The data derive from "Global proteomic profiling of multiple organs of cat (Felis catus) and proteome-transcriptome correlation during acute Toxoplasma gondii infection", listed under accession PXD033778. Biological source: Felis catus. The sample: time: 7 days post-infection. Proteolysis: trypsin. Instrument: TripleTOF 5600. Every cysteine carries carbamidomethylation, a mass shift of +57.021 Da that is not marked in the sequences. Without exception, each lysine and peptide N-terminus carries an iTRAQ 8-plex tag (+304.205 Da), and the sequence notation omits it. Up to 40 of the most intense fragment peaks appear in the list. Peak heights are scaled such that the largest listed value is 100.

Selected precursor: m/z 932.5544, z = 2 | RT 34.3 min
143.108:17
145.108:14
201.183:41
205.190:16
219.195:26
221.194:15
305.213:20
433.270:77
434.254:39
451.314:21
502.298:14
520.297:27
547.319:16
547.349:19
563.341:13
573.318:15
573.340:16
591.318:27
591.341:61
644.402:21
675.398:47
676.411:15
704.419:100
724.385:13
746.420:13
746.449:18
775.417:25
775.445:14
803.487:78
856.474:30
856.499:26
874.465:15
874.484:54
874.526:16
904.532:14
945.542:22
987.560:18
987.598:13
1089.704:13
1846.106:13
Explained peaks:
b1 433.270
b4 775.417
b6 945.542
y1 451.314
intact tag 305.213
b2 547.319
y7 1089.704
What it could be:
1) QNLDGLLNQLK, 99%
Calculated monoisotopic mass: 1863.1039 Da | Error: -5.2 ppm | Intensity explained: 18% | Bond coverage: 5 of 10 | Protein match: AAA+ ATPase domain-containing protein (DYNC1H1, A0ABI7XU61) | Order not fixed by the main ion series: L3-D4, G5-L6, L7-L10